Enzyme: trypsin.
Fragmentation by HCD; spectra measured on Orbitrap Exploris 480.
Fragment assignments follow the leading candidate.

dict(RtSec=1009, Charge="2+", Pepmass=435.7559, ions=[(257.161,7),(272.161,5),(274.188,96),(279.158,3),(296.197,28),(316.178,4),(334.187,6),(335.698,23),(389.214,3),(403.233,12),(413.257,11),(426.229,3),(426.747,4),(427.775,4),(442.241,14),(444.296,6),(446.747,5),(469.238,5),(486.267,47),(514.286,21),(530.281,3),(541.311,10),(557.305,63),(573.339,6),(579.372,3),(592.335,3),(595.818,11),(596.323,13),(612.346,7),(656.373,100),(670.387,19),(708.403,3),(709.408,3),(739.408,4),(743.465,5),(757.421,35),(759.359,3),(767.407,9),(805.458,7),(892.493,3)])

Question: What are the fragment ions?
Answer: y2-NH3 at 257.161, TVA internal at 272.161, y2 at 274.188, y5^2+ at 279.158, b3-H2O at 296.197, y3 at 389.214, p-H2O^2+ at 426.747, y4-NH3 at 469.238, y4 at 486.267, y5 at 557.305, y6 at 656.373, y7-H2O at 739.408, y7 at 757.421

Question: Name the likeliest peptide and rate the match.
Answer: LTVAPDVR (0.99)